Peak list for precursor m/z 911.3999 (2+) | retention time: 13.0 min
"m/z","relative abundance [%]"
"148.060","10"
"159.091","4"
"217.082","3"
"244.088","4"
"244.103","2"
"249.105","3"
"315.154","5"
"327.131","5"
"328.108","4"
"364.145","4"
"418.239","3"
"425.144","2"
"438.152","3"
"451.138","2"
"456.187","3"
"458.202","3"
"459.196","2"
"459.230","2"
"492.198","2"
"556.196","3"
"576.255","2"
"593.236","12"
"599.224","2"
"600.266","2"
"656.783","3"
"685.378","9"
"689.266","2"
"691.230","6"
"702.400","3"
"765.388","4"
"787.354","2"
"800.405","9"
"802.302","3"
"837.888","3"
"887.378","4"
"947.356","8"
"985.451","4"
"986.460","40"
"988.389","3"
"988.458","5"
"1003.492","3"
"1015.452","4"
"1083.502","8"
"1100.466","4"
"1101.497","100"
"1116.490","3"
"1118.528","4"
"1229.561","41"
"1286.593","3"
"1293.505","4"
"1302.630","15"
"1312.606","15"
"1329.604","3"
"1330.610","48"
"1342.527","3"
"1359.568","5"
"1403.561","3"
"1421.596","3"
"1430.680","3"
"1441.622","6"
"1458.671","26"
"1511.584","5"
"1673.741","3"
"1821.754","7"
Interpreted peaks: 148.060: y1 | 249.105: y2 | 364.145: y3 | 492.198: y4 | 593.236: y5 | 1293.505: y11 | 1421.596: y12 | 685.378: b5 | 800.405: b6 | 986.460: b8 | 1101.497: b9 | 1229.561: b10 | 1330.610: b11 | 1458.671: b12 | 787.354: b13^2 | 837.888: b14^2 | 947.356: y8-H2O | 1403.561: y12-H2O | 1083.502: b9-H2O | 1312.606: b11-H2O | 656.783: b11-H2O^2 | 1441.622: b12-NH3 | 1430.680: a12 | 217.082: internal DT | 458.202: internal RDGE | 159.091: Imm-W
Candidate peptides:
* LTWQRDGEDQTQDTE (99%)
Calculated mass: 1820.7813 Da | Precursor mass error: +2.2 ppm | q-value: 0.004 | Residues the ladder does not order: L1-W3, G7-E8

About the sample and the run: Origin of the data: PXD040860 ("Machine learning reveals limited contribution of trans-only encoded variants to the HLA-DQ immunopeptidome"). In terms of species, the sample is from Homo sapiens. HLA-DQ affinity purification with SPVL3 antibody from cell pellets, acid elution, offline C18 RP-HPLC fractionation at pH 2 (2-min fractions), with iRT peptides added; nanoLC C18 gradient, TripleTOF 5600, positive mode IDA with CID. The sample: run type: fraction series; strain: IHW09023; material: HLA-homozygous B lymphoblastoid cells; medium: RPMI with 15% fetal bovine serum and sodium pyruvate; extract: HLA-DQ-bound peptides (SPVL3 antibody affinity eluate); fraction: RP-HPLC fraction 17. Was there a digestion step? No, the peptides were measured without protease treatment. Measured on TripleTOF 5600.